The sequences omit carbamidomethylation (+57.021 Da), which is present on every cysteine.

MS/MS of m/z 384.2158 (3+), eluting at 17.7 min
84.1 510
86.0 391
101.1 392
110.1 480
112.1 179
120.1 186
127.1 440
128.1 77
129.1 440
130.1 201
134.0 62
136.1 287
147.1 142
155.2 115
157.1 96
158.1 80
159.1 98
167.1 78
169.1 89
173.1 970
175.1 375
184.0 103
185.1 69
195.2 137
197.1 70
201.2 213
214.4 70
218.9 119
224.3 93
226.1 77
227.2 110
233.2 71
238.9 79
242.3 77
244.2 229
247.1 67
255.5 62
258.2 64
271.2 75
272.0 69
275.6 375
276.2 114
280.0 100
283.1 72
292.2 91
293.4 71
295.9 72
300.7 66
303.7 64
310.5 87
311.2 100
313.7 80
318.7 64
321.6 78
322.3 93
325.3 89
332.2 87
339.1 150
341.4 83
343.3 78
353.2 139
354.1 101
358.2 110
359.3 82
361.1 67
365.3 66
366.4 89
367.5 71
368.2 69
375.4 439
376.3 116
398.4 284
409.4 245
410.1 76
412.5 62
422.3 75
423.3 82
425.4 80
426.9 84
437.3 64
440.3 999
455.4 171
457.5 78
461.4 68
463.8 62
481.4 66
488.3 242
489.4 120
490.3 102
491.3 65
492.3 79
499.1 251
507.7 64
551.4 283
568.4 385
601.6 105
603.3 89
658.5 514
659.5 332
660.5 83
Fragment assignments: 86.0 imm(L/I), 110.1 imm(H), 127.1 a2, 155.2 b2, 157.1 y1-H2O, 175.1 y1, 258.2 y2-H2O, 275.6 b7++, 276.2 y2, 332.2 b8++, 375.4 y3, 376.3 y3 isotope, 398.4 y7++, 426.9 y8++, 455.4 y9++, 488.3 y4, 499.1 y10++, 601.6 y5, 658.5 y6
Candidate sequences:
* GPSGGHGLLVTR (prob. 99%)
Modifications: none | Chemical formula: C49H83N17O15 | Mass error: +0.1 ppm | Share of listed intensity explained: 29% | Backbone bonds with an ion: 10 of 11 | Protein: Uncharacterized protein (TGME49_224820, S8EU85) | Species: Toxoplasma gondii

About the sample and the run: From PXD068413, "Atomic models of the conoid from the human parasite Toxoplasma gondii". Sample organism: Toxoplasma gondii. Cryo-EM structures of the Toxoplasma gondii conoid complexes were determined and conoid proteins identified. Proteomics of isolated conoid preparations (gel-separated, pooled sections) supported protein identification; a single run is deposited. Protease for the digest: trypsin. Which instrument? Orbitrap Eclipse. The fragment scans are low resolution (about ±0.5 m/z).